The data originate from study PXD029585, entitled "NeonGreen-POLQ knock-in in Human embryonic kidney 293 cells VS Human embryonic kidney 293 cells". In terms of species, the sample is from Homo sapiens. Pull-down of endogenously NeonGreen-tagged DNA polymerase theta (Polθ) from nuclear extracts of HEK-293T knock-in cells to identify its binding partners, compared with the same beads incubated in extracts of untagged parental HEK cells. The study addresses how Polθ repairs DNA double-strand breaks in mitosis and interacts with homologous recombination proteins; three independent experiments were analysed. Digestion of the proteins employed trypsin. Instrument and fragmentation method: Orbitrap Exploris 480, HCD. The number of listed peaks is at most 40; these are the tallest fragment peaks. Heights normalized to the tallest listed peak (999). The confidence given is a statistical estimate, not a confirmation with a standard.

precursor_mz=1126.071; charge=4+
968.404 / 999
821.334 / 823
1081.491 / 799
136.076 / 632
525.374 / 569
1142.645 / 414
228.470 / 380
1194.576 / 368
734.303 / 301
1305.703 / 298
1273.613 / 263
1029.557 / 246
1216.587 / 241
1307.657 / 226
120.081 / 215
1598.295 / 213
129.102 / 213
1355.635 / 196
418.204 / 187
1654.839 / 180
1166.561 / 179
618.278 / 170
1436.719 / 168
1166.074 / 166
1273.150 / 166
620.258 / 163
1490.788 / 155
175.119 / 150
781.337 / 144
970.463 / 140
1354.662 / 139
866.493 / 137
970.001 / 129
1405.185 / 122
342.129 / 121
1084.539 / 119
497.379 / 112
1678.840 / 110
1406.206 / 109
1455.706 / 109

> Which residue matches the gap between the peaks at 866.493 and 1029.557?
It works out to 163.064, which fits tyrosine (Y) (residue mass 163.063).

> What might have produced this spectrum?
KLLGLPEDYLYGQTTTYLTYNDFINKELILFSNSDNER
ID confidence: 0.99

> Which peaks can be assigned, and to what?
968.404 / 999 y8
821.334 / 823 y7
1081.491 / 799 y9
136.076 / 632 immonium Y
525.374 / 569 b5
1142.645 / 414 b10
228.470 / 380 ?
1194.576 / 368 y10
734.303 / 301 y6
1305.703 / 298 b11
1273.613 / 263 b22-NH3^2+
1029.557 / 246 b9
1216.587 / 241 y20^2+
1307.657 / 226 y11
120.081 / 215 immonium F
1598.295 / 213 ?
129.102 / 213 ?
1355.635 / 196 ?
418.204 / 187 y3
1654.839 / 180 ?
1166.561 / 179 ?
618.278 / 170 internal PEDYL
1436.719 / 168 ?
1166.074 / 166 y19^2+
1273.150 / 166 ?
620.258 / 163 y5
1490.788 / 155 b13
175.119 / 150 y1
781.337 / 144 internal PEDYLY
970.463 / 140 ?
1354.662 / 139 y22^2+
866.493 / 137 b8
970.001 / 129 y16^2+
1405.185 / 122 y23^2+
342.129 / 121 internal PED
1084.539 / 119 y18^2+
497.379 / 112 a5
1678.840 / 110 y14
1406.206 / 109 ?
1455.706 / 109 y24^2+